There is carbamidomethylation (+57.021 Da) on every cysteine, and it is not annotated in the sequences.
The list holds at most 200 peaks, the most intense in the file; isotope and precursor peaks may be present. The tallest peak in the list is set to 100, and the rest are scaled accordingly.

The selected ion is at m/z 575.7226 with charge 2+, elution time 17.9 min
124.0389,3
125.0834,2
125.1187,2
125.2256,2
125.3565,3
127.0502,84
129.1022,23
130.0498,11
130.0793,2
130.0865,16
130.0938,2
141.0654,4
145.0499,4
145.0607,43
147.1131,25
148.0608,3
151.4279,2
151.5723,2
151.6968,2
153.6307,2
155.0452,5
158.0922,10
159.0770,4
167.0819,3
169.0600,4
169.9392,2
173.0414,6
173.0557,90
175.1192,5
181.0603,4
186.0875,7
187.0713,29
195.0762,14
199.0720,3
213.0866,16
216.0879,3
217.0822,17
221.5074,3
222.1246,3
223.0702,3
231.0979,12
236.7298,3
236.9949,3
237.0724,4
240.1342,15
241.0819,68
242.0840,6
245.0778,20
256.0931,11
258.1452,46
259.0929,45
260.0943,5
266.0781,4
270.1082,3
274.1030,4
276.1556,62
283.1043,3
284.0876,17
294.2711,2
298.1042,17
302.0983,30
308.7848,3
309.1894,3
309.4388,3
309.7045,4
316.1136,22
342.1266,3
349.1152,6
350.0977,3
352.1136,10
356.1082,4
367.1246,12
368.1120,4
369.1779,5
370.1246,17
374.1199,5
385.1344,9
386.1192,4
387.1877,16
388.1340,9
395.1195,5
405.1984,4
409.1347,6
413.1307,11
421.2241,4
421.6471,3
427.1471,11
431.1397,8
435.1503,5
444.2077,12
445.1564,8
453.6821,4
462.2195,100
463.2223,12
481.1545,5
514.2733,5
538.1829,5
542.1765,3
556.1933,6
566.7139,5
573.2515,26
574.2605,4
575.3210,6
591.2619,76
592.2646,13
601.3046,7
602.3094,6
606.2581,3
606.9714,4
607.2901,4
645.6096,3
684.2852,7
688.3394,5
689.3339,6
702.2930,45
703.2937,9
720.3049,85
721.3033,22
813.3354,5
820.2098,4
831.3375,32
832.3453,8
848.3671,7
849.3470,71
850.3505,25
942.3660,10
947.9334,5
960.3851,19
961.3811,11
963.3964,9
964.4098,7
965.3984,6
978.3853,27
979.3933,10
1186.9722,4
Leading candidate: GDEEEEGEEK - 99%
PTMs: none
Error: -0.3 ppm
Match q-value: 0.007
From protein: Calnexin (CANX, P27824)
Species: Homo sapiens
Neutral mass: 1149.431 Da
Residues whose order the peaks leave open: G1-D2
Explained peaks: 147.1131 [y1] | 276.1556 [y2] | 405.1984 [y3] | 462.2195 [y4] | 591.2619 [y5] | 720.3049 [y6] | 849.3470 [y7] | 978.3853 [y8] | 173.0557 [b2] | 302.0983 [b3] | 431.1397 [b4] | 129.1022 [y1-18] | 130.0865 [y1-17] | 258.1452 [y2-18] | 387.1877 [y3-18] | 444.2077 [y4-18] | 573.2515 [y5-18] | 702.2930 [y6-18] | 831.3375 [y7-18] | 960.3851 [y8-18] | 155.0452 [b2-18] | 284.0876 [b3-18] | 413.1307 [b4-18] | 542.1765 [b5-18] | 145.0607 [a2] | 274.1030 [a3] | 566.7139 [prec-18^2] | 159.0770 [internal EG-28] | 169.0600 [internal EG-18] | 187.0713 [internal EG] | 217.0822 [internal DE-28] | 231.0979 [internal EE-28] | 241.0819 [internal EE-18] | 245.0778 [internal DE] | 259.0929 [internal EE] | 298.1042 [internal EEG-18] | 316.1136 [internal EEG] | 356.1082 [internal DEE-18] | 370.1246 [internal EEE-18] | 374.1199 [internal DEE] | 388.1340 [internal EEE] | 445.1564 [internal EEEG] | 242.0840 [internal EE-18 isotope] | 260.0943 [internal EE isotope] | 463.2223 [y4 isotope] | 592.2646 [y5 isotope] | 703.2937 [y6-18 isotope] | 721.3033 [y6 isotope] | 832.3453 [y7-18 isotope] | 850.3505 [y7 isotope] | 961.3811 [y8-18 isotope] | 979.3933 [y8 isotope]

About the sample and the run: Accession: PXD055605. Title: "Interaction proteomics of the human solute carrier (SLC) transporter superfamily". Taxon: Homo sapiens. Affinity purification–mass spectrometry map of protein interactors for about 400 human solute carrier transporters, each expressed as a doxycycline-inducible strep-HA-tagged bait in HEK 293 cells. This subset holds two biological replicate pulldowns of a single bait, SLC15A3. Proteins were proteolysed with trypsin. Data were collected with HCD fragmentation on Q Exactive.